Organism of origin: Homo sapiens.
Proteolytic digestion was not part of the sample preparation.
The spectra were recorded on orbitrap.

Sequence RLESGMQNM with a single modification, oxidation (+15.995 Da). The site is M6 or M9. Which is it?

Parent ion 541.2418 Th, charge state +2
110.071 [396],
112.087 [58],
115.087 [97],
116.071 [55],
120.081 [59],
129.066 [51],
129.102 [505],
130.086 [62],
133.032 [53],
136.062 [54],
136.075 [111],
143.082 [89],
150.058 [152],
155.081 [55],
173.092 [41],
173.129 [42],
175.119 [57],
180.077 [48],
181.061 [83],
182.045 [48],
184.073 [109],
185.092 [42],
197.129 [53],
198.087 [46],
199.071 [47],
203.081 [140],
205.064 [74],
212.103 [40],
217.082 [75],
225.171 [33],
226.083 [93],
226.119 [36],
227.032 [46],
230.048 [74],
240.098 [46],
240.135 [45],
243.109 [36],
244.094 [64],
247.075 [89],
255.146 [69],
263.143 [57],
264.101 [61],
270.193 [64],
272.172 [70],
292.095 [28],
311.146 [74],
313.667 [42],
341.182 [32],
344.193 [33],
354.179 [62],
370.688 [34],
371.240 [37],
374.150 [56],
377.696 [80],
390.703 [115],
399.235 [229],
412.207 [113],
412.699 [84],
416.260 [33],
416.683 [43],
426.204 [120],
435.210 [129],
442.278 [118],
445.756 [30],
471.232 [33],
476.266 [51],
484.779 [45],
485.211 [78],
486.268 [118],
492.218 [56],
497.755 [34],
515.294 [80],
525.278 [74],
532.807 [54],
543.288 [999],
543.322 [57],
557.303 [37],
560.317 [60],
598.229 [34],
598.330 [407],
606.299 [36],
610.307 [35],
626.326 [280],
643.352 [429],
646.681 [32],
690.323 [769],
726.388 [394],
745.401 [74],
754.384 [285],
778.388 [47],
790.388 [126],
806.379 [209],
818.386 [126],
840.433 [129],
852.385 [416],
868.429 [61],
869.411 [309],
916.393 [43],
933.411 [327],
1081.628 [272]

Looking at y_1 at 150.058, b_6 at 690.323 and b_7 at 818.386, the match is with M6, not with M9. The position is M6, as in RLESGM[Oxidation]QNM.

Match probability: 0.99
Labelled peaks:
imm. R-17	112.087
y_1	150.058
y_2-17	247.075
b_5-18(2+)	263.143
y_2	264.101
b_2	270.193
SGM[Oxidation] internal	292.095
a_3	371.240
y_3-18	374.150
b_3	399.235
b_4	486.268
a_5	515.294
b_5-18	525.278
b_5	543.288
b_6-64	626.326
b_6	690.323
b_7-64	754.384
a_7	790.388
b_7	818.386
b_8-64	868.429